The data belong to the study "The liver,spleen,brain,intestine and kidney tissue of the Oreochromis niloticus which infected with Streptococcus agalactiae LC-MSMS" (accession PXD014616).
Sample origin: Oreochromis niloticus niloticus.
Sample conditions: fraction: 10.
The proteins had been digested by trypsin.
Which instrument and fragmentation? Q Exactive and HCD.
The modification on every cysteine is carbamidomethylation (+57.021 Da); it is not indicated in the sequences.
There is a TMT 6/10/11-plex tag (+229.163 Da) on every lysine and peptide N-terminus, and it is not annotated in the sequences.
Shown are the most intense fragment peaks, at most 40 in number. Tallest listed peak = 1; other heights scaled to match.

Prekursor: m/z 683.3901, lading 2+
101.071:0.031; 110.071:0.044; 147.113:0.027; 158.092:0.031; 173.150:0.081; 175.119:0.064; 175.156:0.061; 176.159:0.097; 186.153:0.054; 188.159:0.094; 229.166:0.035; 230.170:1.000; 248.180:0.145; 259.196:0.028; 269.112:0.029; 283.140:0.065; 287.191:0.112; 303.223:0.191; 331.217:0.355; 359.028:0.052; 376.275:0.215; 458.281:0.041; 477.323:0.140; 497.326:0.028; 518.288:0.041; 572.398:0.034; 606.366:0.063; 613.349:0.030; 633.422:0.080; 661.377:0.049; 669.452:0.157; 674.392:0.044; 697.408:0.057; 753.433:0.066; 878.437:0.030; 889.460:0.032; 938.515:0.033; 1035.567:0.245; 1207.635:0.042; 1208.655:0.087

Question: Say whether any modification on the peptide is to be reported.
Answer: Modifications to report: none.

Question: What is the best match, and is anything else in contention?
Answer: TPGQFETK
Assignment confidence: 99%

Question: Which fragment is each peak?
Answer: {"376.275": "y1", "477.323": "y2", "606.366": "y3", "753.433": "y4", "938.515": "y6", "1035.567": "y7", "518.288": "y7(2+)", "331.217": "b1", "613.349": "b4", "889.460": "b6", "303.223": "a1", "674.392": "parent-18(2+)", "283.140": "int(PGQ)", "101.071": "Imm-Q", "230.170": "tag ion"}